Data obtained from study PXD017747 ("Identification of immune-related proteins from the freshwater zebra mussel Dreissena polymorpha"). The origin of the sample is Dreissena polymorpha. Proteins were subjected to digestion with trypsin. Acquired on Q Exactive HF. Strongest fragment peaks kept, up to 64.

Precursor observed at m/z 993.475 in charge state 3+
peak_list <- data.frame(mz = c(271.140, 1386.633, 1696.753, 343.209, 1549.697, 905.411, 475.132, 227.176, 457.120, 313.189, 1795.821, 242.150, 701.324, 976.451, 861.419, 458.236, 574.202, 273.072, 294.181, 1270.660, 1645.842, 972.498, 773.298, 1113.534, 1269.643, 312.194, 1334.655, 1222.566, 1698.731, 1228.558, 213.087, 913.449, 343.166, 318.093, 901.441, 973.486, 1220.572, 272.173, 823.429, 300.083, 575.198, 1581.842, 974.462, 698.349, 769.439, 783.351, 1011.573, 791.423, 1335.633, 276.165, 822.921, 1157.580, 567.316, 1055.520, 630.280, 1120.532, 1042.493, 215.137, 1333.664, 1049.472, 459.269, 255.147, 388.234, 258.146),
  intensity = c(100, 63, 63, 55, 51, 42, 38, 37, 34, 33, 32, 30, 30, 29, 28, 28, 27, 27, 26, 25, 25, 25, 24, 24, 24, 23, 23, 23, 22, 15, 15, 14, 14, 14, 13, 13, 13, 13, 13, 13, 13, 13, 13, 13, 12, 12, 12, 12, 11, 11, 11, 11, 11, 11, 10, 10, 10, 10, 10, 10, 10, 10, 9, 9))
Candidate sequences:
* AQALQDLTDNLVFYGTDAENTMYKEK: 0.90
Mods: none; Intensity explained: 32%; Bonds covered: 11 of 25; Observed mass: 2977.403 Da; Residues the ladder does not order: A1-A3, L4-L11, G15-T16, N20-T21, Y23-K26
Assignments:
271.140	b3
1386.633	y12
1696.753	y14
1549.697	y13
313.189	internal-QAL
1795.821	y15
1113.534	y9
1228.558	y10
913.449	y7
823.429	b8-H2O
698.349	y5
567.316	y4
1042.493	y8
258.146	y2-H2O